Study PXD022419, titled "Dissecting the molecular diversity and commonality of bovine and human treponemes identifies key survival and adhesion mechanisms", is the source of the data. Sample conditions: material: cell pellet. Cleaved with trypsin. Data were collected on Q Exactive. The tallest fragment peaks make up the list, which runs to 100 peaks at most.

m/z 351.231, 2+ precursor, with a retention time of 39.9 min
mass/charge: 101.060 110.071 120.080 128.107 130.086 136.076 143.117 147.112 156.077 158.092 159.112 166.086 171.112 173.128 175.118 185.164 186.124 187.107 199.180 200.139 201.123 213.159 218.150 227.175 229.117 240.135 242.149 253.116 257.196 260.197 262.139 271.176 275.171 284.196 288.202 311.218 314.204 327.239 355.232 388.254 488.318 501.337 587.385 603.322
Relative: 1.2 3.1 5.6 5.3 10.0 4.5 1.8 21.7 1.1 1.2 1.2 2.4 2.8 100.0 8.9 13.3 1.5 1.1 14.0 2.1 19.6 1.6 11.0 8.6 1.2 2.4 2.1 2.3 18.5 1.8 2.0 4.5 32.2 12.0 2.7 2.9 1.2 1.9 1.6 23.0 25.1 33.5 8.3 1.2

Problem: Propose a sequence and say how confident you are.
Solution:
* SLLLGAK	high, 98%

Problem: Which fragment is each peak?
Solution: y1 (147.112), y2 (218.150), y3 (275.171), y4 (388.254), y5 (501.337), b2 (201.123), b3 (314.204), y1-17 (130.086), y2-18 (200.139), a2 (173.128), internal-LG-28 (143.117), internal-LG (171.112), internal-LL-28 (199.180), internal-LL (227.175), internal-LGA (242.149), internal-LLG (284.196), internal-LLGA (355.232)

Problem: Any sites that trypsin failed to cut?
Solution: None.